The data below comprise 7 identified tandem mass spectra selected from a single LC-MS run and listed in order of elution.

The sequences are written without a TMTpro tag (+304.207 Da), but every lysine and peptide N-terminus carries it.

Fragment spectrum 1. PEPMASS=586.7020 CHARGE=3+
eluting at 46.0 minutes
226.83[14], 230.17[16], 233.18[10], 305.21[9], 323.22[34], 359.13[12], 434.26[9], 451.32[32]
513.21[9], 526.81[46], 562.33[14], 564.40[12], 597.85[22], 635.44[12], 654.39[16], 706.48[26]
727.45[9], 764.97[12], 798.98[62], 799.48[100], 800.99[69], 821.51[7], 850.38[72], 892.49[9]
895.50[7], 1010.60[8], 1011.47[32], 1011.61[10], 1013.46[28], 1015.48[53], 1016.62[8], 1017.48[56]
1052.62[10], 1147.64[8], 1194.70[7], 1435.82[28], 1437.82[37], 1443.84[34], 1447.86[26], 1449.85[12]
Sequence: EKADAAIK
Probability correct: 99%
Other possibilities: n/a
Intensity explained: 22%; Bonds covered: 6 of 7; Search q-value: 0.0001; Organism: Bdellovibrio bacteriovorus
What each peak is:
- 305.21: intact tag
- 434.26: b1
- 451.32: y1
- 526.81: b4(2+)
- 562.33: b5(2+)
- 564.40: y2
- 597.85: b6(2+)
- 635.44: y3
- 654.39: b7(2+)
- 706.48: y4
- 821.51: y5
- 1052.62: b4
- 1194.70: b6

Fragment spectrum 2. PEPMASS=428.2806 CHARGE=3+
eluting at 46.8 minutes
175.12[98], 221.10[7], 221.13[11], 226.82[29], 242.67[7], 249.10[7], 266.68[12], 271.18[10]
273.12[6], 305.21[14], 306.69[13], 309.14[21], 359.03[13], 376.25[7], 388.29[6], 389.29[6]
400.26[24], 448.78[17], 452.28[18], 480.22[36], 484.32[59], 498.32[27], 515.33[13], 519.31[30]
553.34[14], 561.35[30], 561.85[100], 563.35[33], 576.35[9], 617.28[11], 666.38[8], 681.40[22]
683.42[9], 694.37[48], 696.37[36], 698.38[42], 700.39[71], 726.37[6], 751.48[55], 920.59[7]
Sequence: ARPAVPVIR
Probability correct: 99%
Other possibilities: n/a
Intensity explained: 37%; Bonds covered: 6 of 8; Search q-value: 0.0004; Organism: Bdellovibrio bacteriovorus
What each peak is:
- 175.12: y1
- 242.67: y4(2+)
- 266.68: b2(2+)
- 271.18: y2-17
- 305.21: intact tag
- 306.69: b3-17(2+)
- 376.25: b1
- 400.26: b5(2+)
- 448.78: b6(2+)
- 484.32: y4
- 498.32: b7(2+)
- 515.33: b2-17
- 683.42: b4-17
- 751.48: y7

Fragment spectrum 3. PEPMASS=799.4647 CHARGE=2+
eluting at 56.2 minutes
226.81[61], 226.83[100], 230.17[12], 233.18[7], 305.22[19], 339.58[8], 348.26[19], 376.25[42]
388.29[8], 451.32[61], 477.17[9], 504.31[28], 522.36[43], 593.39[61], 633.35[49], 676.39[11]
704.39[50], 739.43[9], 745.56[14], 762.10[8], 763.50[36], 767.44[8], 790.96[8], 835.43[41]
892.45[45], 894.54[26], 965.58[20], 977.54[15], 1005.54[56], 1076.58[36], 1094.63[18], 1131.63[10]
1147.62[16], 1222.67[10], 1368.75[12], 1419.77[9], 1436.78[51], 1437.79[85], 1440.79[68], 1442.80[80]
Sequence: AQEAMGIAAK
Probability correct: 99%
Other possibilities: n/a
Intensity explained: 56%; Bonds covered: 9 of 9; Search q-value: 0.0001; Organism: Bdellovibrio bacteriovorus
What each peak is:
- 305.22: intact tag
- 348.26: a1
- 376.25: b1
- 451.32: y1
- 504.31: b2
- 522.36: y2
- 593.39: y3
- 633.35: b3
- 676.39: a4
- 704.39: b4
- 763.50: y5
- 790.96: prec-17(2+)
- 835.43: b5
- 892.45: b6
- 894.54: y6
- 965.58: y7
- 977.54: a7
- 1005.54: b7
- 1076.58: b8
- 1094.63: y8
- 1147.62: b9
- 1222.67: y9

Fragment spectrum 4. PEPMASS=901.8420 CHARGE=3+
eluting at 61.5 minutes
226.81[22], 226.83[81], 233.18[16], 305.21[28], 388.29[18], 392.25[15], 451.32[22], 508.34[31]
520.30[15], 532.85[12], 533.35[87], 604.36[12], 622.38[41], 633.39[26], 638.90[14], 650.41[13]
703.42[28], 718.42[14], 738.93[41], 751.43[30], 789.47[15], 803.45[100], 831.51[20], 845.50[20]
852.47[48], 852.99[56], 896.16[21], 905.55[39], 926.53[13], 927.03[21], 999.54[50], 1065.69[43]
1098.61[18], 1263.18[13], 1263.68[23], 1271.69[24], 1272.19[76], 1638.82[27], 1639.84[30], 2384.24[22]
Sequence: SQLKPNEAEVFTENGK
Probability correct: 99%
Other possibilities: n/a
Intensity explained: 65%; Bonds covered: 14 of 15; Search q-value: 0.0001; Organism: Bdellovibrio bacteriovorus
What each peak is:
- 305.21: intact tag
- 392.25: b1
- 451.32: y1
- 508.34: y2
- 520.30: b2
- 533.35: b4(2+)
- 622.38: y3
- 633.39: b3
- 638.90: b6(2+)
- 703.42: b7(2+)
- 738.93: b8(2+)
- 751.43: y4
- 803.45: b9(2+)
- 852.47: y5
- 852.99: b10(2+)
- 896.16: prec-17(3+)
- 926.53: b11(2+)
- 927.03: b11(2+) 13C
- 999.54: y6
- 1065.69: b4
- 1098.61: y7
- 1638.82: y12
- 1639.84: y12 13C

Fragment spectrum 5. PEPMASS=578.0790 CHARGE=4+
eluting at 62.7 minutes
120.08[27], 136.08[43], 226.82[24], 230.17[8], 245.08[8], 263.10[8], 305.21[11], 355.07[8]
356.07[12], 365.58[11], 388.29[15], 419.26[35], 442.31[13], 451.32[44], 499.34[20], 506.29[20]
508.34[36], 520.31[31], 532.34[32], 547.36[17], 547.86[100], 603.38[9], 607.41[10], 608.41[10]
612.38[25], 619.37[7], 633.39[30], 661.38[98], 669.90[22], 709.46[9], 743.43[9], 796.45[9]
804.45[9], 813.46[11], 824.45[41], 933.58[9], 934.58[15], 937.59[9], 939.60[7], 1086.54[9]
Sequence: NLEYFDEPNKK
Probability correct: 99%
Other possibilities: n/a
Intensity explained: 69%; Bonds covered: 10 of 10; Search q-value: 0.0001; Organism: Bdellovibrio bacteriovorus
What each peak is:
- 120.08: immonium F
- 136.08: immonium Y
- 245.08: int(DE)
- 263.10: int(FD)
- 305.21: intact tag
- 365.58: y4(3+)
- 419.26: b1
- 442.31: y2(2+)
- 451.32: y1
- 499.34: y3(2+)
- 532.34: b2
- 547.86: y4(2+)
- 603.38: y5-18(2+)
- 612.38: y5(2+)
- 633.39: a3
- 661.38: b3
- 669.90: y6(2+)
- 743.43: y7(2+)
- 796.45: a4
- 824.45: b4
- 1086.54: b6

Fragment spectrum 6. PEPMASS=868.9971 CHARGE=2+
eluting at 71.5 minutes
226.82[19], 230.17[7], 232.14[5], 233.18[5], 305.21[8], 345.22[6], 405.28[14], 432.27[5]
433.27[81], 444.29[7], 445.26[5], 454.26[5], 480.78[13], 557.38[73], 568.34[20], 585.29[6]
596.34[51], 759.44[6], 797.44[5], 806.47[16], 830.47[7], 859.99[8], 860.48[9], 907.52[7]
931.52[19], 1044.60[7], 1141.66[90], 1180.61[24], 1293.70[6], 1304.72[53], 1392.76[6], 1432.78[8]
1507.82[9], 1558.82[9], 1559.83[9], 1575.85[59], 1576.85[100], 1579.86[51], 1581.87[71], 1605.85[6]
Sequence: QYPITASDIVIGR
Probability correct: 99%
Other possibilities: n/a
Intensity explained: 58%; Bonds covered: 10 of 12; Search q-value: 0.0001; Organism: Bdellovibrio bacteriovorus
What each peak is:
- 232.14: y2
- 305.21: intact tag
- 345.22: y3
- 405.28: a1
- 433.27: b1
- 444.29: y4
- 557.38: y5
- 568.34: a2
- 585.29: int(PITASD)
- 596.34: b2
- 759.44: y7
- 806.47: b4
- 830.47: y8
- 859.99: prec-18(2+)
- 860.48: prec-17(2+)
- 907.52: b5
- 931.52: y9
- 1044.60: y10
- 1141.66: y11
- 1180.61: b8
- 1293.70: b9
- 1304.72: y12
- 1392.76: b10

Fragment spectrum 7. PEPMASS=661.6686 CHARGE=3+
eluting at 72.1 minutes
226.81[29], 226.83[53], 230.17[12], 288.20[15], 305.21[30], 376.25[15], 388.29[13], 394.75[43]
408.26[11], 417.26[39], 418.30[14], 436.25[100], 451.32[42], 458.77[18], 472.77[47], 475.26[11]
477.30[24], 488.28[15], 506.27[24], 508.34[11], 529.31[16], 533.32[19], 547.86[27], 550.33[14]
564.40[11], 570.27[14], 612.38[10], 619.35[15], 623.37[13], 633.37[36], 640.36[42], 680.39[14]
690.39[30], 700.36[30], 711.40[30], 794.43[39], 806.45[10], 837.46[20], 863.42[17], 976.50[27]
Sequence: ATYAQDQFAITFM[+15.9949]R
Probability correct: 90%
Other possibilities: n/a
Intensity explained: 24%; Bonds covered: 5 of 13; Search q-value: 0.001; Organism: Bdellovibrio bacteriovorus
What each peak is:
- 305.21: intact tag
- 376.25: b1
- 477.30: b2
- 506.27: y4-64
- 570.27: y4
- 619.35: y5-64
- 640.36: b3
- 690.39: y6-64
- 711.40: b4
- 837.46: y7-64

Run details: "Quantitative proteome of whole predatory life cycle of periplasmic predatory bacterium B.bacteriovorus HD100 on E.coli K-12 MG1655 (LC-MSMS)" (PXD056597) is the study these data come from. Biological source: Bdellovibrio bacteriovorus HD100. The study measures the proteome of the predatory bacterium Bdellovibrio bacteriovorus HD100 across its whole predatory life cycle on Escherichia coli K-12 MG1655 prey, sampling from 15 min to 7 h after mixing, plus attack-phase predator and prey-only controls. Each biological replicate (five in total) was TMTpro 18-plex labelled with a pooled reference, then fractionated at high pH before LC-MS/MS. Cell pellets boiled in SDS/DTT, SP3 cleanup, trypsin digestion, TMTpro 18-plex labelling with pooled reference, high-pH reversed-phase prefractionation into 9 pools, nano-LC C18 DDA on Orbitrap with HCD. Recorded for this sample: strain: HD100 and K-12 MG1655; material: cell pellet; genotype: wild type; medium: Ca/HEPES buffer. Cleavage enzyme: trypsin. Acquired on Orbitrap Fusion Lumos.